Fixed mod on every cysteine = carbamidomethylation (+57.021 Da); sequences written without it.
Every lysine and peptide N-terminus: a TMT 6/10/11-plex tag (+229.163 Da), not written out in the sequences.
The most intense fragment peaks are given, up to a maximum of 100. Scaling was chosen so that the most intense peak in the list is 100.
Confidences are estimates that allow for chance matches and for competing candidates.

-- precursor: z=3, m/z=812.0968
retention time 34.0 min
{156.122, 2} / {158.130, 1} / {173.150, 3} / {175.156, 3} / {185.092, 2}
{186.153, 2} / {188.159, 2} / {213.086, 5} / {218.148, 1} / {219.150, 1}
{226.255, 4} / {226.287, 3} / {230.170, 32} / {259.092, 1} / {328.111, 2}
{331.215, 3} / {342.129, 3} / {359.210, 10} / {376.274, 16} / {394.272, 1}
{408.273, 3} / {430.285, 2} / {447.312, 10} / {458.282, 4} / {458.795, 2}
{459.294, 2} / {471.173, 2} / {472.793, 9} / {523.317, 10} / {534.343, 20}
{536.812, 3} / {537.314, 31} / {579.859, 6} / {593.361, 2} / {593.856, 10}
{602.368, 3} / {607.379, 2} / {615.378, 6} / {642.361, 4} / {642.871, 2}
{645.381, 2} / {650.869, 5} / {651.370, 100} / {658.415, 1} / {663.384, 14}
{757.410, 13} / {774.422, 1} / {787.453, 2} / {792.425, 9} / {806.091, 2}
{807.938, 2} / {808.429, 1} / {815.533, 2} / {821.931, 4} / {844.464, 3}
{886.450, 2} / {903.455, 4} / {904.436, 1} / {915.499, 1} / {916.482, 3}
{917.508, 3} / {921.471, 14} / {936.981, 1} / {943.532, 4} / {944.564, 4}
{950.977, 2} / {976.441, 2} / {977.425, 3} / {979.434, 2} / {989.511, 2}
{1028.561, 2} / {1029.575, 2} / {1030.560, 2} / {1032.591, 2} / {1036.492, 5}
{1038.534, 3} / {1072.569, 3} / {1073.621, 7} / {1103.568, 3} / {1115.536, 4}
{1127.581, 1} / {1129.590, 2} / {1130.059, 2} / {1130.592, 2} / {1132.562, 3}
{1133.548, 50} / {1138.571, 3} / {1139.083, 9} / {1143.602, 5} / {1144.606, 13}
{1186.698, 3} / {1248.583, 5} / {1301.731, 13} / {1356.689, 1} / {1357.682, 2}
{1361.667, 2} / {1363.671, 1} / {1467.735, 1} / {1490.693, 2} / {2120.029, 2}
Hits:
1. EVKEEIDPDEEESAK: 99%
Modifications: only the fixed ones; Elemental formula: C96[13C]12H175N20[15N]3O39; Calculated mass: 2433.2731 Da; Precursor error: -1.9 ppm; Share of listed intensity explained: 74%; Bonds covered: 14 of 14; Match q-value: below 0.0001; Residues the ladder does not order: none
Fragment ions: {"185.09": "internal-DP-CO", "213.09": "internal-DP", "230.17": "intact tag", "259.09": "internal-EE", "328.11": "internal-DPD", "331.22": "a1", "342.13": "internal-PDE", "359.21": "b1", "376.27": "y1", "408.27": "b3²⁺", "430.29": "a2", "447.31": "y2", "458.28": "b2", "471.17": "internal-PDEE", "472.79": "b4²⁺", "534.34": "y3", "537.31": "b5²⁺", "593.86": "b6²⁺", "642.36": "b7-H2O²⁺", "645.38": "y4-H2O", "651.37": "b7²⁺", "663.38": "y4", "757.41": "b9²⁺", "774.42": "y5-H2O", "792.43": "y5", "806.09": "precursor-H2O³⁺", "815.53": "b3", "821.93": "b10²⁺", "886.45": "b11²⁺", "903.46": "y6-H2O", "904.44": "y6-NH3", "921.47": "y6", "944.56": "b4", "950.98": "b12²⁺", "1036.49": "y7", "1038.53": "y14²⁺", "1073.62": "b5", "1115.54": "y8-H2O", "1133.55": "y8", "1186.70": "b6", "1248.58": "y9", "1301.73": "b7", "1361.67": "y10", "1490.69": "y11"}

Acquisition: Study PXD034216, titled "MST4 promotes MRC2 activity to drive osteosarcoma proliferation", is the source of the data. Sampled organism(s): Homo sapiens. Experimental condition: strain: SaOS-2; material: osteosarcoma cells; tmt mix: MST4 overexpression and empty vector control, three replicates each. Digestion enzyme: trypsin. Acquired on Orbitrap Fusion with HCD.